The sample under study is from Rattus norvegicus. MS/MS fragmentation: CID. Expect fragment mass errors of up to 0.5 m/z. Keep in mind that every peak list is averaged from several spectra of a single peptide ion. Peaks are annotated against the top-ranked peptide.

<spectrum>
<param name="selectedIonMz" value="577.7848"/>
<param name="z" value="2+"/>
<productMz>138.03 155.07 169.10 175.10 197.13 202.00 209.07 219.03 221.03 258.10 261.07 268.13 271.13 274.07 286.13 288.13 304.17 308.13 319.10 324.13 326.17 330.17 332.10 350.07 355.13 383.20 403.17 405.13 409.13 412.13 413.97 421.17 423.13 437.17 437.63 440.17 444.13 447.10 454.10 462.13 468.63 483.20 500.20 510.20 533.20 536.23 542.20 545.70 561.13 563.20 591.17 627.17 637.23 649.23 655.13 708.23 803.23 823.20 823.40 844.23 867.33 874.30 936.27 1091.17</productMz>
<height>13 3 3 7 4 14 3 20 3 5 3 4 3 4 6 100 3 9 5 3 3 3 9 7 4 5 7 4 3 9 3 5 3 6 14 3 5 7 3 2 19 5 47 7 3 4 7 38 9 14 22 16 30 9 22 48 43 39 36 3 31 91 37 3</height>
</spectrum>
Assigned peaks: 175.10 -> y1+ +R; 288.13 -> y2+ +I; 403.17 -> y3+ +D; 500.20 -> y4+ +P; 637.23 -> y5+ +H; 708.23 -> y6+ +A; 823.20 -> y7+ +D; 412.13 -> y7++; 936.27 -> y8+ +L; 468.63 -> y8++; 542.20 -> y9++ +M[Oxidation]; 219.03 -> b2+ +AM[Oxidation]; 332.10 -> b3+ +L; 447.10 -> b4+ +D; 655.13 -> b6+ +AH; 867.33 -> b8+ +PD; 271.13 -> y2-NH3+; 483.20 -> y4-NH3+; 202.00 -> b2-NH3+; 304.17 -> a3+; 627.17 -> a6+
Top candidate: AM[Oxidation]LDAHPDIR, probability 99%
Calculated mass: 1153.5550 Da | Source protein: Protein-tyrosine sulfotransferase 1 (Tpst1, Q3KR92) | Position in protein: 87-96 | Species: Rattus norvegicus